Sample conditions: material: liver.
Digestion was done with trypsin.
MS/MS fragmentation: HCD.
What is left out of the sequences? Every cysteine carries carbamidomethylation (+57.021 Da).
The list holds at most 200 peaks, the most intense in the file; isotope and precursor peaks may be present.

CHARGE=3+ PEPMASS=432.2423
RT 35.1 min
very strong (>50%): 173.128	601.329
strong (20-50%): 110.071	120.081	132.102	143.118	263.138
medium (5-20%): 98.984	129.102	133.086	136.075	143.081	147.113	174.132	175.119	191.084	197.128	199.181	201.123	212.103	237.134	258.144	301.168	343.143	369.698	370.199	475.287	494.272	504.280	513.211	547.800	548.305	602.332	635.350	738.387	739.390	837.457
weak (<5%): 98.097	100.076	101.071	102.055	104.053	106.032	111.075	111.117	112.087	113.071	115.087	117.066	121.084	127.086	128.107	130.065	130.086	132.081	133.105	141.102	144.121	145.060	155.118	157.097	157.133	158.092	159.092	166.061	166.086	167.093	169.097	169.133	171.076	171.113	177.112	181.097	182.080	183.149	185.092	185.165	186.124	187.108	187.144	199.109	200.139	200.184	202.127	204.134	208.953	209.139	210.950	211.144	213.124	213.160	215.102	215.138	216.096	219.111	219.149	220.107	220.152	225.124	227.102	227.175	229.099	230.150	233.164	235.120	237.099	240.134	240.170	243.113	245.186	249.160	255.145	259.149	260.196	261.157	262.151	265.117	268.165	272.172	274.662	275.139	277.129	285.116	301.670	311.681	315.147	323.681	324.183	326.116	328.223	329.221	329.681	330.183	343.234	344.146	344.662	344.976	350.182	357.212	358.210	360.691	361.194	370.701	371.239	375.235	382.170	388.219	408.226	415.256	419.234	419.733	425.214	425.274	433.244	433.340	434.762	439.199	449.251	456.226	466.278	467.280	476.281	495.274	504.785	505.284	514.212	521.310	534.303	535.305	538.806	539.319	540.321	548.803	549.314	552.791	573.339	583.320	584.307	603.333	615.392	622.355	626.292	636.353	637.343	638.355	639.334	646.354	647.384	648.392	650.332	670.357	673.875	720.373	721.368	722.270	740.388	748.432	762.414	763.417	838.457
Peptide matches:
- SLSGIVHPELSR (almost certain)
PTMs: none | Share of listed intensity explained: 50% | Bonds covered: 8 of 11 | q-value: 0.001 | Specificity: one end was not made by the enzyme
Ions assigned:
| m/z | ion |
|---|---|
| 173.128 | a2 |
| 601.329 | y5 |
| 110.071 | imm. H |
| 143.118 | internal GI-CO |
| 602.332 | y5 13C |
| 201.123 | b2 |
| 738.387 | y6 |
| 258.144 | internal LSG |
| 547.800 | y10 2+ |
| 369.698 | y6 2+ |
| 175.119 | y1 |
| 548.305 | y10 2+ 13C |
| 174.132 | a2 13C |
| 504.280 | y4 |
| 739.390 | y6 13C |
| 237.134 | internal VH |
| 301.168 | y5 2+ |
| 370.199 | y6 2+ 13C |
| 837.457 | y7 |
| 185.165 | internal IV-CO |
| 539.319 | b6-H2O |
| 375.235 | y3 |
| 603.333 | y5 13C2 |
| 548.803 | y10 2+ 13C2 |
| 838.457 | y7 13C |
| 144.121 | internal GI-CO 13C |
| 102.055 | imm. E |
| 158.092 | y1-NH3 |
| 301.670 | y5 2+ 13C |
| 171.113 | internal GI |
| 357.212 | internal SGIV |
| 209.139 | internal VH-CO |
| 360.691 | y6-H2O 2+ |
| 227.102 | internal PE |
| 202.127 | b2 13C |
| 259.149 | internal LSG 13C |
| 419.234 | y7 2+ |
| 584.307 | y5-NH3 |
| 111.075 | imm. H 13C |
| 721.368 | y6-NH3 |
| 540.321 | b6-H2O 13C |
| 419.733 | y7 2+ 13C |
| 235.120 | internal HP |
| 720.373 | y6-H2O |
| 505.284 | y4 13C |
| 583.320 | y5-H2O |
| 240.134 | internal LSG-H2O |
| 199.109 | internal PE-CO |
| 112.087 | imm. R-NH3 |
| 361.194 | y6-H2O 2+ 13C |
| 145.060 | internal SG |
| 213.160 | internal IV |
| 262.151 | y2 |
| 358.210 | y3-NH3 |
| 117.066 | internal SG-CO |
| 370.701 | y6 2+ 13C2 |
| 740.388 | y6 13C2 |